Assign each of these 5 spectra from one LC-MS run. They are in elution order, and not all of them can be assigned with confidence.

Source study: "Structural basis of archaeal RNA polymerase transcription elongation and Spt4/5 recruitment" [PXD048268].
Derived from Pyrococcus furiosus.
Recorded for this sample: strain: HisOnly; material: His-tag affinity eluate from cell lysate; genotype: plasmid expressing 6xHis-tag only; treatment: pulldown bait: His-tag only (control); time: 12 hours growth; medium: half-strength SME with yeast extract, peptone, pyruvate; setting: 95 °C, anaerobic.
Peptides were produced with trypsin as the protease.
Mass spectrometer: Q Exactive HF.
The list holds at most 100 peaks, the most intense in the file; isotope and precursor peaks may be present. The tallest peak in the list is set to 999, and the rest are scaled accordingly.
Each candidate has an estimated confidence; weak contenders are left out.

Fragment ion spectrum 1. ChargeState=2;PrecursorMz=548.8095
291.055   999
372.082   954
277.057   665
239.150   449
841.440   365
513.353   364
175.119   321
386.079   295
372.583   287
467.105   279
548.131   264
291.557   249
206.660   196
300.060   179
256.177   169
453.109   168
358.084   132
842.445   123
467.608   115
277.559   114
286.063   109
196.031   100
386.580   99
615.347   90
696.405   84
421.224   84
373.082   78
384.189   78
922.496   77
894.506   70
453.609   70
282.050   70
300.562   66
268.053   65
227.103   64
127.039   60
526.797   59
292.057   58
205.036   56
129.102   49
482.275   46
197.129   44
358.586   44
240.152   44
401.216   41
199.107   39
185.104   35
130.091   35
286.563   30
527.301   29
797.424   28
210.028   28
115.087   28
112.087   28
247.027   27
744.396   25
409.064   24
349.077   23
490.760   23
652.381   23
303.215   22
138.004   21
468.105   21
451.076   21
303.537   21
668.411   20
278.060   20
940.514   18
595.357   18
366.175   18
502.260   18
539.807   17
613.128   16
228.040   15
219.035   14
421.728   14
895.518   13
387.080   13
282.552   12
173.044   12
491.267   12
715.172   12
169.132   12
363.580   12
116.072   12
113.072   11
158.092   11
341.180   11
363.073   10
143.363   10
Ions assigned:
y1: 175.119
y3: 401.216
y4: 502.260
y5: 615.347
y6: 744.396
y7: 841.440
y7^2: 421.224
b2: 256.177
b4: 482.275
b5: 595.357
b6: 696.405
b8: 922.496
y1-NH3: 158.092
y3-NH3: 384.189
y8-NH3^2: 490.760
b2-NH3: 239.150
a6: 668.411
a8: 894.506
parent-H2O^2: 539.807
imm. R-NH3: 112.087
b2-NH3+i: 240.152
y7^2+i: 421.728
y8-NH3^2+i: 491.267
y7+i: 842.445
Possible peptides:
#1 VRPELTPER | 99%

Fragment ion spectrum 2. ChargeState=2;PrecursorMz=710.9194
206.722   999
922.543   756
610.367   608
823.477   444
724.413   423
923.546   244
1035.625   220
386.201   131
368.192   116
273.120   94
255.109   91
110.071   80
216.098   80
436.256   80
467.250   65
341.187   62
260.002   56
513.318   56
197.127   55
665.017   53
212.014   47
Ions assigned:
y5: 513.318
y6: 610.367
y7: 724.413
y8: 823.477
y9: 922.543
y10: 1035.625
b4: 386.201
b4-H2O: 368.192
int(NT): 216.098
int(GNT-H2O): 255.109
int(GNT): 273.120
int(PGPLA): 436.256
y9+i: 923.546
Possible peptides:
#1 IGNTIVVNPGPLAR | 90%

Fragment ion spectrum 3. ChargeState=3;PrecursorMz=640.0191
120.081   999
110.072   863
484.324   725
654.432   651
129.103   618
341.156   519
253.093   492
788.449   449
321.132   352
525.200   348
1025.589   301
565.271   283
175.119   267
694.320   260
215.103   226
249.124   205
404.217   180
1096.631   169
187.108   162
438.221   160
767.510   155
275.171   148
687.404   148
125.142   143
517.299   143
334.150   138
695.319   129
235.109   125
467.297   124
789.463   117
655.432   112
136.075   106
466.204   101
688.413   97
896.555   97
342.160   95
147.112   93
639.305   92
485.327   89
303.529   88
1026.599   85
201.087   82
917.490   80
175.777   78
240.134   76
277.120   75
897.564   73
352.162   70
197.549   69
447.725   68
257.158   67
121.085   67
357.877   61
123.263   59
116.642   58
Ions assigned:
y1: 175.119
y4: 484.324
y6: 654.432
y7: 767.510
y8: 896.555
y9: 1025.589
y10: 1096.631
b2: 253.093
b3: 352.162
b4: 466.204
b5: 565.271
b6: 694.320
y2-NH3: 257.158
y4-NH3: 467.297
b3-H2O: 334.150
b8-H2O^2: 438.221
int(DV-CO): 187.108
int(AE): 201.087
int(DV): 215.103
imm. H: 110.072
y4+i: 485.327
y6+i: 655.432
b6+i: 695.319
y8+i: 897.564
y9+i: 1026.599
Possible peptides:
#1 HDVNVEKAEELGIPIVR | 99%

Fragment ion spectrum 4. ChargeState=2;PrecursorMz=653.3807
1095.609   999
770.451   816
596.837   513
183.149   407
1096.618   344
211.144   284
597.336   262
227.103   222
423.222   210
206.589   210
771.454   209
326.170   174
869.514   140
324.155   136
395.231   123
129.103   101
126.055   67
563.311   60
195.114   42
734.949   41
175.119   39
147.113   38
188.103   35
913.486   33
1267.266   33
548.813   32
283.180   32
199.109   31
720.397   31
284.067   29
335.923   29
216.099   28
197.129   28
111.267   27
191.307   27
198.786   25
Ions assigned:
y1: 175.119
y7: 770.451
y8: 869.514
y10: 1095.609
y11^2: 596.837
b2: 211.144
a2: 183.149
int(PP): 195.114
int(VP): 197.129
int(PE-CO): 199.109
int(PE): 227.103
int(PPE): 324.155
int(PEV): 326.170
int(PPEV): 423.222
y11^2+i: 597.336
y7+i: 771.454
y10+i: 1096.618
Possible peptides:
#1 LPPEVPLVTGQR | 90%

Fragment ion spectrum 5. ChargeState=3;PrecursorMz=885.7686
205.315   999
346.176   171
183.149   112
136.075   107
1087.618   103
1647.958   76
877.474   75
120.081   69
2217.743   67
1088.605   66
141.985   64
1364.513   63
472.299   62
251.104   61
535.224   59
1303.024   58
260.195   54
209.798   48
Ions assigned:
y2: 260.195
y9: 877.474
y11: 1087.618
b2: 251.104
b3-H2O: 346.176
int(PDGHQ): 535.224
imm. F: 120.081
imm. Y: 136.075
Possible peptides:
#1 YSIVM(ox)PDGHQGYGFPIGGVAAFDIK | 60%